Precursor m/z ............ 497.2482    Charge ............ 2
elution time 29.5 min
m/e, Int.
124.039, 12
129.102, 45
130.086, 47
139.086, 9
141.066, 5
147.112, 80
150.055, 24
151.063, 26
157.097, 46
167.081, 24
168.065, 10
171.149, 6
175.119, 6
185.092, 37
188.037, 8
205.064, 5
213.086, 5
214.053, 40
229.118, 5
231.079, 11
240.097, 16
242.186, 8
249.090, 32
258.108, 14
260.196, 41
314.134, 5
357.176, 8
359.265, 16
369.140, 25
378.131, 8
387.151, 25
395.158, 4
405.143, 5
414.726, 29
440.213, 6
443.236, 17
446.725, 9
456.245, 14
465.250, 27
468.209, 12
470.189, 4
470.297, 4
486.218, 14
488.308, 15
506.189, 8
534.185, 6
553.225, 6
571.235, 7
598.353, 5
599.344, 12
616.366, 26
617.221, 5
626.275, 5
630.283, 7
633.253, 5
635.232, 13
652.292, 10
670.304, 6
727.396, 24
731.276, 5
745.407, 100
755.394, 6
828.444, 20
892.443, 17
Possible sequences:
1. TM[Oxidation]EQEVLK (very strong)
Modifications: oxidation on M2; Calculated mass: 992.4848 Da; Mass error: -3.0 ppm; Share of listed intensity explained: 70%; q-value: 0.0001; Measured neutral mass: 992.482 Da
Fragment annotation:
* 129.102 = y1-H2O
* 130.086 = y1-NH3
* 147.112 = y1
* 185.092 = b2-CH4SO
* 229.118 = internal-EV
* 231.079 = b2-H2O
* 240.097 = internal-EQ-H2O
* 242.186 = y2-H2O
* 249.090 = b2
* 258.108 = internal-EQ
* 260.196 = y2
* 314.134 = b3-CH4SO
* 357.176 = internal-QEV
* 359.265 = y3
* 369.140 = internal-EQE-H2O
* 378.131 = b3
* 387.151 = internal-EQE
* 405.143 = internal-M[Oxidation]EQ
* 414.726 = y7-CH4SO++
* 446.725 = y7++
* 465.250 = precursor-CH4SO++
* 470.297 = y4-H2O
* 486.218 = internal-EQEV
* 488.308 = y4
* 506.189 = b4
* 534.185 = internal-M[Oxidation]EQE
* 571.235 = b5-CH4SO
* 598.353 = y5-H2O
* 599.344 = y5-NH3
* 616.366 = y5
* 617.221 = b5-H2O
* 635.232 = b5
* 670.304 = b6-CH4SO
* 727.396 = y6-H2O
* 745.407 = y6
* 828.444 = y7-CH4SO
* 892.443 = y7

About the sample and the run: Taxonomy: Marchantia polymorpha. The protease used was trypsin. Which instrument and fragmentation? Orbitrap Exploris 480 and HCD.